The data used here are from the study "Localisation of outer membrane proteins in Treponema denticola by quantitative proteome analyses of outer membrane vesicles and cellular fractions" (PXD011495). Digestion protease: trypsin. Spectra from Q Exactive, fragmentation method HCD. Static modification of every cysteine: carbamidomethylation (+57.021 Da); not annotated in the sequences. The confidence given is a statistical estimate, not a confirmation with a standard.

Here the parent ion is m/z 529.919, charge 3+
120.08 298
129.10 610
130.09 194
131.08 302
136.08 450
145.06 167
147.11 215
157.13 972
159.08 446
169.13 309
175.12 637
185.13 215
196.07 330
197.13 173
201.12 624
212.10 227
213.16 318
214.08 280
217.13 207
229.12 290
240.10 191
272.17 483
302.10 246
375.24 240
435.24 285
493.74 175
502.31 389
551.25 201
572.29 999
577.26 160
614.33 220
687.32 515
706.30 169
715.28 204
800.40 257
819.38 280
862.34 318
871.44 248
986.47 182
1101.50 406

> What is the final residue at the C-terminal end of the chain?
Residue: arginine (R).

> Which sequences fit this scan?
GSSAAIDDAIDHYPR - secure

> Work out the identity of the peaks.
175.12 y1 +R; 272.17 y2 +P; 435.24 y3 +Y; 572.29 y4 +H; 687.32 y5 +D; 800.40 y6 +I; 871.44 y7 +A; 986.47 y8 +D; 493.74 y8++; 1101.50 y9 +D; 551.25 y9++; 145.06 b2 +GS; 577.26 b12++; 214.08 b3-H2O; 131.08 int. SA-CO; 157.13 int. AI-CO; 159.08 int. SA; 185.13 int. AI; 201.12 int. ID-CO; 229.12 int. ID; 302.10 int. DDA; 136.08 Imm-Y

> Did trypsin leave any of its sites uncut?
No missed sites.